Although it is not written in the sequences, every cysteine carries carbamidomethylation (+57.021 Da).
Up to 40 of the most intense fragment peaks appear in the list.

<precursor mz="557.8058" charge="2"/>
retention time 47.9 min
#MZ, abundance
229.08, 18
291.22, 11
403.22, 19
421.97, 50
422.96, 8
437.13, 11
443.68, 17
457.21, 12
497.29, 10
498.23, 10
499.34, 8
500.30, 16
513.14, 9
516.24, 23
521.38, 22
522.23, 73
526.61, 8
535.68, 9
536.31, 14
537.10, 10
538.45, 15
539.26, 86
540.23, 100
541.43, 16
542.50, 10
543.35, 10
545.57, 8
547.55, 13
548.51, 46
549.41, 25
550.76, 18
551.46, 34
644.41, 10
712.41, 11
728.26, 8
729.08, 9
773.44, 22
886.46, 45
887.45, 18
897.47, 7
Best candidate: VEIEQLGQAK [high, 99%]
Elemental formula: C48H83N13O17 | Calculated monoisotopic mass: 1113.6030 Da | Precursor error: -5.3 ppm | Bond coverage: 6 of 9 | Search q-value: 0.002 | Protein match: Chaperonin GroEL (groEL, P0C923) | Protein positions: 311-320 | Organism: Borreliella burgdorferi | Termini: one end was not made by the enzyme | Residues whose order the peaks leave open: V1-E2, G7-Q8, A9-K10
Peak assignments: {"b_2": 229.08, "y_4": 403.22, "y_8++": 443.68, "y_5": 516.24, "p-H2O++": 548.51, "y_6": 644.41, "b_6": 712.41, "y_7": 773.44, "y_8": 886.46, "y_8 M+1": 887.45, "b_8": 897.47}

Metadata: The sample derives from Borreliella burgdorferi. enzyme=trypsin. Spectra were acquired by CID fragmentation; the instrument was LTQ Orbitrap Velos. Fragments were measured at unit resolution, so match them within 0.5 m/z.